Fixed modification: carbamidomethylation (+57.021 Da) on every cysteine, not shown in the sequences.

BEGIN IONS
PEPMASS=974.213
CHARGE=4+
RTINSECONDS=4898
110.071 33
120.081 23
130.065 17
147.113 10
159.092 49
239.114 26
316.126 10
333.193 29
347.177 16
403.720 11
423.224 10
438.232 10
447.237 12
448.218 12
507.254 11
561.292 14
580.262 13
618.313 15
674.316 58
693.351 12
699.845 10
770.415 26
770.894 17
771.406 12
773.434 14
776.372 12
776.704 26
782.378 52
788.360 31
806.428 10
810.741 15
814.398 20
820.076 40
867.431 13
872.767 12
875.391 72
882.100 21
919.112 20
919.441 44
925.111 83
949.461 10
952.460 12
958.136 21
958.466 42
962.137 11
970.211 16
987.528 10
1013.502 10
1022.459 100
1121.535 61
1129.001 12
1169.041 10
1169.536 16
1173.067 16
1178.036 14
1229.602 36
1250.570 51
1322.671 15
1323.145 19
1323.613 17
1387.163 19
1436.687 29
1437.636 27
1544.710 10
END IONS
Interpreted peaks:
- y(1) +K, 147.113
- y(2) +W, 333.193
- y(3) +D, 448.218
- y(5) +PE, 674.316
- y(6) +N, 788.360
- y(7) +S, 875.391
- y(8) +F, 1022.459
- y(9) +V, 1121.535
- y(10) +E, 1250.570
- y(25)^2+, 1544.710
- b(2) +HT, 239.114
- b(5) +FGH, 580.262
- b(6) +L, 693.351
- b(6)^2+, 347.177
- b(7) +L, 806.428
- b(7)^2+, 403.720
- b(8)^2+ +S, 447.237
- b(10)^2+ +LD, 561.292
- b(11)^2+ +N, 618.313
- b(12)^2+ +Y, 699.845
- b(14)^2+ +QT, 814.398
- b(20)^2+, 1173.067
- b(20)^3+, 782.378
- b(21)^2+ +L, 1229.602
- b(21)^3+, 820.076
- b(22)^3+ +W, 882.100
- b(23)^2+ +E, 1387.163
- b(23)^3+, 925.111
- b(24)^2+ +V, 1436.687
- b(24)^3+, 958.136
- b(8)-H2O^2+, 438.232
- imm. H, 110.071
- imm. F, 120.081
- imm. W, 159.092
- b(24)^3+ isotope, 958.466
Best candidate: HTFGHLLSLDNYQTTHLHNDLWEVFSNPEDWK
Certainty: confident, 99%
Competing matches: none found
Molecular formula: C178H249N47O53
Calculated monoisotopic mass: 3892.8234 Da
Share of listed intensity explained: 70%
Bonds covered: 20 of 31
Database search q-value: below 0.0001
Observed mass: 3892.823 Da
Order not fixed by the main ion series: H1-T2, F3-H5, L9-D10, Q13-T14, T15-D20, P28-E29

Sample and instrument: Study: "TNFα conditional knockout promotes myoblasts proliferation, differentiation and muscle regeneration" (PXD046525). The sample derives from Mus musculus. Conditions of this sample: material: primary myoblasts; genotype: floxed control (Tnf flox); time: 2 days differentiation; extract: nuclear protein fraction. The protease used was trypsin. The fragmentation method was HCD, and the measurements were made on Orbitrap Exploris 480.